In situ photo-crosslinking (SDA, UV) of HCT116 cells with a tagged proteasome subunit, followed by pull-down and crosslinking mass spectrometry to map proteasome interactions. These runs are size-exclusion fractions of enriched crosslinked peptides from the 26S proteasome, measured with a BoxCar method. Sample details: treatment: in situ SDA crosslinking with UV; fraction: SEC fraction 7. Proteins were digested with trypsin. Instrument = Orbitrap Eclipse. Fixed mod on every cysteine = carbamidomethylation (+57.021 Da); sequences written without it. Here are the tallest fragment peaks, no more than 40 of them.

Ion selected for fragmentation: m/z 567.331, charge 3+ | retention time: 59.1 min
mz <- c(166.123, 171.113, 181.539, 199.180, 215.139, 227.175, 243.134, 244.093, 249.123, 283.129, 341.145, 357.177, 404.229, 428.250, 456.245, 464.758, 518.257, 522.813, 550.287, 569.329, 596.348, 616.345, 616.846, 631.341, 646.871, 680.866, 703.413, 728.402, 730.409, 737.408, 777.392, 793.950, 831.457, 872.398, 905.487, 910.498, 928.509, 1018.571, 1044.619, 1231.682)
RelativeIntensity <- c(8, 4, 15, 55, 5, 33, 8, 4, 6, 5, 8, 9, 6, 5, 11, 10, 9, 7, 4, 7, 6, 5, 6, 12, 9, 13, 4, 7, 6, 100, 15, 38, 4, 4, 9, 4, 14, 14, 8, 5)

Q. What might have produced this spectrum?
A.
  ILLENVLKPLHFTY [99%]

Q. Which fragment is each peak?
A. 199.18 is a2, 215.14 is internal LE-CO, 227.18 is b2, 243.13 is internal LE, 244.09 is internal EN, 249.12 is internal FT, 283.13 is y2, 357.18 is internal LEN, 456.25 is internal LENV, 616.35 is y10++, 616.85 is y10++ M+1, 680.87 is y11++, 728.40 is y12-H2O++, 737.41 is y12++, 777.39 is y6, 793.95 is y13++, 905.49 is y7, 1018.57 is y8, 1231.68 is y10

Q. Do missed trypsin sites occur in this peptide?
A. Missed cleavages: none.

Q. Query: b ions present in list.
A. b2.

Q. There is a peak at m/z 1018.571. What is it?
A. That peak, m/z 1018.571, is y8: the last 8 residues (LKPLHFTY), charge 1+.

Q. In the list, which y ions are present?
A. y2, y6, y7, y8, y10, y11, y12 and y13.